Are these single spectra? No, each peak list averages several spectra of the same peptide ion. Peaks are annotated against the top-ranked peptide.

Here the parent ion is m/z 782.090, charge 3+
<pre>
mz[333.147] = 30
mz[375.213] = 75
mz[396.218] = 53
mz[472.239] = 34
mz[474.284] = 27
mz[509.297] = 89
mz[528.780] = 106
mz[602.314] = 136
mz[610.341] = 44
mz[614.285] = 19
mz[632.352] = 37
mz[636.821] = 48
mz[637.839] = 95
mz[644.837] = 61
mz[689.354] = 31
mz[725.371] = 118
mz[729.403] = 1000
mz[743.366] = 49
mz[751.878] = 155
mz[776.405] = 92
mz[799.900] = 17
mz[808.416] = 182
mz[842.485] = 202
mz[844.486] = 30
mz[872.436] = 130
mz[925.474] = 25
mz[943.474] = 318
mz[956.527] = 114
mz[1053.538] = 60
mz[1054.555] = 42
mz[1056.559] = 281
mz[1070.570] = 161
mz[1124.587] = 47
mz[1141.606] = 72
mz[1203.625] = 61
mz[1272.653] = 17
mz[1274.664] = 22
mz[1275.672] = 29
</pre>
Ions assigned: y3+ (375.213), y4+ (474.284), y6+ (632.352), y7+ (729.403), y8+ (842.485), y9+ (956.527), y10+ (1070.570), y11+ (1141.606), y12++ (644.837), b4+ (396.218), b5+ (509.297), b6+ (610.341), b7+ (725.371), b8+ (872.436), b9+ (943.474), b10+ (1056.559), b11+ (1203.625), b12+ (1274.664), y10-NH3+ (1053.538), y11-NH3+ (1124.587), b9-H2O+ (925.474), precursor-NH3+++ (776.405), FAN internal (333.147), y10-NH3+ 13C (1054.555), b12+ 13C (1275.672)
Putative peptide: PGLQITDFALFANNLPSAVVEK
Confidence in the match: 0.99
Other contenders: n/a
PTMs: none
Elemental formula: C108H170N26O32
Matched intensity: 78%
Backbone bonds with an ion: 15 of 21
Order not shown by the fragments: P1-Q4, S17-A18, V20-K22

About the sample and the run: Taxon: Zea mays. Fragmentation | CID.